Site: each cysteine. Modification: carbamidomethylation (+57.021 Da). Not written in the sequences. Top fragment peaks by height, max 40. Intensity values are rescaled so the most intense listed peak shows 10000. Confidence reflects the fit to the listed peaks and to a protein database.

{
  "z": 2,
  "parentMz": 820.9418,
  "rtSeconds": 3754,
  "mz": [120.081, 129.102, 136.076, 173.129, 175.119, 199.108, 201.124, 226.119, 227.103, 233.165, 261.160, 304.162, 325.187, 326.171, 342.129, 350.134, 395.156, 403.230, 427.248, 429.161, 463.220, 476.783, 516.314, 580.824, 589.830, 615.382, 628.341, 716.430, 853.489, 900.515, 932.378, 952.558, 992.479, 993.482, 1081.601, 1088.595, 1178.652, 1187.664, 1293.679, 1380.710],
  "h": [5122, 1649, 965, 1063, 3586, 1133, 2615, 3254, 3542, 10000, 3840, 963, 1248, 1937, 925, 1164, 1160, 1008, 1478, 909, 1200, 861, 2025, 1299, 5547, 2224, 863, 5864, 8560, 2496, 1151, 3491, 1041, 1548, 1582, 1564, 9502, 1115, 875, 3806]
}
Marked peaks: 175.119: y1+ | 304.162: y2+ | 403.230: y3+ | 516.314: y4+ | 615.382: y5+ | 716.430: y6+ | 853.489: y7+ | 427.248: y7++ | 952.558: y8+ | 476.783: y8++ | 1081.601: y9+ | 1178.652: y10+ | 589.830: y10++ | 1293.679: y11+ | 1380.710: y12+ | 261.160: b2+ | 463.220: b4+ | 580.824: y10-H2O++ | 233.165: a2+ | 173.129: int. LS-CO | 199.108: int. PQ(+0.98)-CO | 201.124: int. LS | 227.103: int. PQ(+0.98) | 326.171: int. PQ(+0.98)V | 342.129: int. DPQ(+0.98) | 429.161: int. SDPQ(+0.98) | 120.081: immonium F
Top hit: FLSDPQ(+0.98)VHTVLVER, 99%
Modifications: deamidation on Q6 | Formula: C74H117N19O23 | Precursor error: +7.4 ppm | Matched intensity: 82% | Source protein: Cytoplasmic dynein 1 heavy chain 1 (DYNC1H1, Q14204) | Position in protein: 68-81 | Species: Homo sapiens | Order not fixed by the main ion series: F1-L2

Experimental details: Species of origin: Homo sapiens. Sample details: clinical group: histologically normal; time: fetal; material: brain; extract: basic reversed-phase peptide fractionation; method: basic reversed-phase fractionation, LTQ Orbitrap Elite; fraction: 24. The proteins underwent trypsin digestion. Fragmentation = HCD.